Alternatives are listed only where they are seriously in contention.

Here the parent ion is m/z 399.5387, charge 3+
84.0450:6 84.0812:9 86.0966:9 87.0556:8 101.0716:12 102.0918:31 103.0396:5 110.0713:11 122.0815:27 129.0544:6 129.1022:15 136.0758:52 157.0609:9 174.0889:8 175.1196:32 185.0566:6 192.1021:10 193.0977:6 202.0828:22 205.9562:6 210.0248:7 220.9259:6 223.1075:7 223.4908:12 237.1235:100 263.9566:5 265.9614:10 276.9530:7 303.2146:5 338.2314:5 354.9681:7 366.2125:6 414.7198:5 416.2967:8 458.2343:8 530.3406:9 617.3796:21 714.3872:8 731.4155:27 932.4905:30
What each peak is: imm. K-NH3 (84.0812), imm. L/I (86.0966), imm. N (87.0556), imm. Y (136.0758), internal SN-CO (174.0889), y1 (175.1196), internal SN (202.0828), a2 (237.1235), y2 (303.2146), y6++ (366.2125), y7-NH3++ (414.7198), y3 (416.2967), y8-NH3++ (458.2343), y4 (530.3406), y5 (617.3796), y6-NH3 (714.3872), y6 (731.4155), y8 (932.4905)
Call: TYSNNSNLKR - 0.99
Modifications: none; Theoretical neutral mass: 1195.5945 Da; Share of listed intensity explained: 63%; Protein: Nuclear GTP-binding protein NUG1 (NUG1, P40010); Protein's organism: Saccharomyces cerevisiae; Neutral mass: 1195.594 Da

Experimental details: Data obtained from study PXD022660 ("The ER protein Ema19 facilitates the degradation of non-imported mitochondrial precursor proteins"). The study covers Chlamydomonas reinhardtii and Saccharomyces cerevisiae. Conditions of this sample: material: cell lysate; medium: full medium with 2% glucose; extract: GFP-Trap co-immunoprecipitation, on-bead tryptic digest. The digestion used trypsin. Which instrument? Q Exactive HF. Processing: isotope clusters collapsed and converted to charge 1; other peaks left as measured.